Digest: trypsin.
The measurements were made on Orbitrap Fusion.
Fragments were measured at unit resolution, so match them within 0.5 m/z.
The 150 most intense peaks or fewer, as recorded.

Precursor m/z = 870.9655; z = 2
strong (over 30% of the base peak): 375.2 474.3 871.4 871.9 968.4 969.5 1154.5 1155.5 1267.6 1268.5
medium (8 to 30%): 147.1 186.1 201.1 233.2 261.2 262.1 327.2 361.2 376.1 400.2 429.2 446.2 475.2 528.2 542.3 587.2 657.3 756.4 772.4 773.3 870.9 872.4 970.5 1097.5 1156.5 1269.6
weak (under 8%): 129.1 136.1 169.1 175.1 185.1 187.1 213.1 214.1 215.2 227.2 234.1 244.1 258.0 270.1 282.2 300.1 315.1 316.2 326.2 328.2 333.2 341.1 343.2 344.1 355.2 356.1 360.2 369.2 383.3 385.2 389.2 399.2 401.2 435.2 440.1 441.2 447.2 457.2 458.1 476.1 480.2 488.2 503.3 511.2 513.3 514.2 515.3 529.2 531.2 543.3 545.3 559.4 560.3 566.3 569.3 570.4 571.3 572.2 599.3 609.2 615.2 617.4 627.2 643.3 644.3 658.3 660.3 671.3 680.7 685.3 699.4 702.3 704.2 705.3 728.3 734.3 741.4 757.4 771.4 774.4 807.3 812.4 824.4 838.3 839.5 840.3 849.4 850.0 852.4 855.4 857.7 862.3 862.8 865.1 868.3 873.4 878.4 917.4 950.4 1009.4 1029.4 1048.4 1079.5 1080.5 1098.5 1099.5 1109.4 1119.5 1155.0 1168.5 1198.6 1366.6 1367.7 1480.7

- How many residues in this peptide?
  It has 16 residues.

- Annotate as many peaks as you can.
  y1 147.1 | y3 343.2 | y4 400.2 | y5 528.2 | y6 657.3 | y7 772.4 | y9 968.4 | y10 1097.5 | y11 1154.5 | y12 1267.6 | y13 1366.6 | y14 1480.7 | b2 261.2 | b3 375.2 | b4 474.3 | b5 587.2 | b6 644.3 | b7 773.3 | y1-H2O 129.1 | y3-NH3 326.2 | y5-NH3 511.2 | y10-H2O 1079.5 | b4-NH3 457.2 | b5-H2O 569.3 | b5-NH3 570.4 | b6-NH3 627.2 | b7-NH3 756.4 | b8-H2O 852.4 | a2 233.2 | a4 446.2 | a5 559.4 | b3 13C 376.1 | b4 13C 475.2 | y6 13C 658.3 | b7-NH3 13C 757.4 | b7 13C 774.4 | y10 13C 1098.5 | y12 13C 1268.5 | y13 13C 1367.7

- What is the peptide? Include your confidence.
  IFNVLGEPVDEQGPVK (99%)

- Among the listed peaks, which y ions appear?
  y1, y3, y4, y5, y6, y7, y9, y10, y11, y12, y13 and y14.